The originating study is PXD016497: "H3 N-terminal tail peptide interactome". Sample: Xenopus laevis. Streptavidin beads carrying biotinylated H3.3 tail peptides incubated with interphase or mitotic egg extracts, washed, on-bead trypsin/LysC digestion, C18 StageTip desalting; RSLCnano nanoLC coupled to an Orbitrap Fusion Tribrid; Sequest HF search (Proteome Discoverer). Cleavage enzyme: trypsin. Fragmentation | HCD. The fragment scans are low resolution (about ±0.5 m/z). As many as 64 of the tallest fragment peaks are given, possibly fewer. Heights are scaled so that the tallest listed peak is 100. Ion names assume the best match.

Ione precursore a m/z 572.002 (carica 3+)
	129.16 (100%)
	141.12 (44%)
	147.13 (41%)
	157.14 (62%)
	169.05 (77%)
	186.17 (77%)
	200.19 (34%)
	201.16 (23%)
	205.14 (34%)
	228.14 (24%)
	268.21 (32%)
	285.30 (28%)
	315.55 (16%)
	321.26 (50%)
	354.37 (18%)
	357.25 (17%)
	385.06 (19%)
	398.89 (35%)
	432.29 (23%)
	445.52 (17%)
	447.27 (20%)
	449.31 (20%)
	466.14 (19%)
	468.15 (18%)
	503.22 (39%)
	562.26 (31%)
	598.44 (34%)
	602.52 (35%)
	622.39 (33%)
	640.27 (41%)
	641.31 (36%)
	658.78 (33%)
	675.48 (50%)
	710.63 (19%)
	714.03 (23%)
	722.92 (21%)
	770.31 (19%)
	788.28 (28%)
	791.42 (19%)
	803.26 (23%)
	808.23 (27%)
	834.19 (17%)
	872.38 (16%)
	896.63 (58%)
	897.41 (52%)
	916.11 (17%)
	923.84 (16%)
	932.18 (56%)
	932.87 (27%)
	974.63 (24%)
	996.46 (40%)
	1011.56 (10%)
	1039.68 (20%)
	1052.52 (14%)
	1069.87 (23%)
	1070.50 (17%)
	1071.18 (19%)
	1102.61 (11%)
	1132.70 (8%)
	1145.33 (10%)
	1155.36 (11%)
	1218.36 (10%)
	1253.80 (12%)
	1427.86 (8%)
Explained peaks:
129.16  a2+ or y1-H2O+
147.13  y1+
157.14  b2+
321.26  y3+
432.29  y4-NH3+
449.31  y4+
562.26  y5+
675.48  y6+
714.03  y12-H2O++
722.92  y12++
788.28  y7+
808.23  y14++
974.63  y8+
1039.68  b9+
1102.61  y9+
1427.86  y12-NH3+
Candidate sequences:
  VGINIDKWLLLQSSK (99%)
Modified residues: none
Formula: C79H132N20O22
Monoisotopic mass: 1712.9825 Da
Bond coverage: 11 of 14
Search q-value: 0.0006